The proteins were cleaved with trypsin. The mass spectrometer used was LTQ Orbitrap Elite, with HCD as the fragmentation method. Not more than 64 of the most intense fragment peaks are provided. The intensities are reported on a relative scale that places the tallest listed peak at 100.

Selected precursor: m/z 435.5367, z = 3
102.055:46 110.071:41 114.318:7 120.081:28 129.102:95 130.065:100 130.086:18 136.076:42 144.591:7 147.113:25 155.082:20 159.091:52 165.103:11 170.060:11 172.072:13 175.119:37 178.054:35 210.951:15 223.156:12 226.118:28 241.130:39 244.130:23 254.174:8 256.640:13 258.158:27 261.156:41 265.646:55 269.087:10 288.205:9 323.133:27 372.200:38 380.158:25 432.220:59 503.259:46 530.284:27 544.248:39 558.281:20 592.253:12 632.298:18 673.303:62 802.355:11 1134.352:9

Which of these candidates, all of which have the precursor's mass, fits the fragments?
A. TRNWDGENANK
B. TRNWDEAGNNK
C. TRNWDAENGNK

Option B, TRNWDEAGNNK. How many b and y ions match? 7 for A, 10 for B and 8 for C.

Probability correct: 99%
Fragment annotation: 102.06 is Imm-E; 129.10 is y1-H2O; 130.09 is y1-NH3; 147.11 is y1; 159.09 is Imm-W; 241.13 is b2-NH3; 244.13 is y2-NH3; 258.16 is b2; 261.16 is y2; 372.20 is b3; 432.22 is y4; 503.26 is y5; 530.28 is a4; 558.28 is b4; 632.30 is y6; 673.30 is b5; 802.36 is b6